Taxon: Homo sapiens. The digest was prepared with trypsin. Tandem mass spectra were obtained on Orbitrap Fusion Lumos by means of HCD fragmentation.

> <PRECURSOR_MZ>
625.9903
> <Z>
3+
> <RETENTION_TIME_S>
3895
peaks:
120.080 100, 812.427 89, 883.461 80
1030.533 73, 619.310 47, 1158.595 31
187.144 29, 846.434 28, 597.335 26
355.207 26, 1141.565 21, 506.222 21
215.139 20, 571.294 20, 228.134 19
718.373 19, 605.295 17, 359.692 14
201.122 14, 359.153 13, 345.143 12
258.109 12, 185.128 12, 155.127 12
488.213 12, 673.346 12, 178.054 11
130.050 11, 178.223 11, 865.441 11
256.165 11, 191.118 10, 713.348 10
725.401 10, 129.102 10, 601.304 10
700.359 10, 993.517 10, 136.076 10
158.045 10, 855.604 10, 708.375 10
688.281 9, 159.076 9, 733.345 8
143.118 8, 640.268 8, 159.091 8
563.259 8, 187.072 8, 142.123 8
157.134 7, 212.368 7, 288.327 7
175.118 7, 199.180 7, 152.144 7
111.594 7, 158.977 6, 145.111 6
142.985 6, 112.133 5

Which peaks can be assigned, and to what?
155.127 [y(1) +K(+8)], 355.207 [y(3) +AE], 597.335 [y(5) +EL], 725.401 [y(6) +Q], 812.427 [y(7) +S], 883.461 [y(8) +A], 1030.533 [y(9) +F], 1158.595 [y(10) +Q], 215.139 [b(2) +IT], 619.310 [b(6)], 718.373 [b(7) +V], 846.434 [b(8) +Q], 993.517 [b(9) +F], 708.375 [y(6)-NH3], 865.441 [y(8)-H2O], 1141.565 [y(10)-NH3], 601.304 [b(6)-H2O], 700.359 [b(7)-H2O], 187.144 [a(2)], 157.134 [int LA-CO], 159.076 [int TG], 185.128 [int LA], 187.072 [int GE], 228.134 [int VQ], 258.109 [int QE], 345.143 [int SQE], 120.080 [imm. F]

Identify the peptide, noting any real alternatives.
ITGEAFVQFASQELAEK(+8)
Probability correct: 99%

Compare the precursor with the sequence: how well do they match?
The error is -0.8 ppm, given a calculated m/z of 625.9908.

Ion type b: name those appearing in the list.
b2, b6, b7, b8 and b9.

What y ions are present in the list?
y1, y3, y5, y6, y7, y8, y9 and y10.

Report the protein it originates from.
Heterogeneous nuclear ribonucleoprotein F (HNRNPF, P52597), residues 151 to 167.